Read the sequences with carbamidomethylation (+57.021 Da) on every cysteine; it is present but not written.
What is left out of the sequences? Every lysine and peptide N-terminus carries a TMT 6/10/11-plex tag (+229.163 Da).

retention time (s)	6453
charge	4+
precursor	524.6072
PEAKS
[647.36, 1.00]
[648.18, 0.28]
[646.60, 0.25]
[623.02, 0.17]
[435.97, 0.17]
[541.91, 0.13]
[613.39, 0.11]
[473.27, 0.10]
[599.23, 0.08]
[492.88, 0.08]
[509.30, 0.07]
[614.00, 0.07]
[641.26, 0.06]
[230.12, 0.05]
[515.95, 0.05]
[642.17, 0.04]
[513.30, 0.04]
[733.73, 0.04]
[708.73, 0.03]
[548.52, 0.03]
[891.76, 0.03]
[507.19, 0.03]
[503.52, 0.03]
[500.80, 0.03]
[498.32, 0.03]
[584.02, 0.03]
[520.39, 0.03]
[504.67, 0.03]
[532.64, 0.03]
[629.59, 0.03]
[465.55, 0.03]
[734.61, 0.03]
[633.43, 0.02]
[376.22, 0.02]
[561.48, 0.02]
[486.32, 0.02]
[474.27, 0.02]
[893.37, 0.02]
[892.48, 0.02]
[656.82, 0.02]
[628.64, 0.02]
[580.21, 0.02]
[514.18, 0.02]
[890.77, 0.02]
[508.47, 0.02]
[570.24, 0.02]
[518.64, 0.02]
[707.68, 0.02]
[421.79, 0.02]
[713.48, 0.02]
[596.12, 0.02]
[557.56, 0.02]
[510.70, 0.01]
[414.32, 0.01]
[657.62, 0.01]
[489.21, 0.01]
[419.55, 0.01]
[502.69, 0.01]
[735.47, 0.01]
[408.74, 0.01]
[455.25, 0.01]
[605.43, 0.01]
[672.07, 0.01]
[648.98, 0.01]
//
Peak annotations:
- y1, 376.22
- b4 2+, 435.97
- y2, 473.27
- y2 isotope, 474.27
- y5 2+, 500.80
- b3, 513.30
- b9 3+, 541.91
- b6 2+, 548.52
- b7 2+, 584.02
- y7 2+, 613.39
- b8 2+, 633.43
Call: ALVKPQAVKPK, secure
PTMs: only the fixed ones | Calculated mass: 2094.4064 Da | Mass error: -3.2 ppm | Share of listed intensity explained: 19% | Bonds covered: 7 of 10

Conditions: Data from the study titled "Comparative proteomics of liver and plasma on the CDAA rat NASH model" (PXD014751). Sample: Rattus norvegicus. Conditions of this sample: strain: Han Wistar (RjHan:WI); time: 12 weeks on diet; diet: CDAA and CSAA animals mixed in one TMT plex. The enzyme used for digestion was trypsin. Data were collected with CID fragmentation on Orbitrap Fusion Lumos. Fragment tolerance: 0.5 m/z.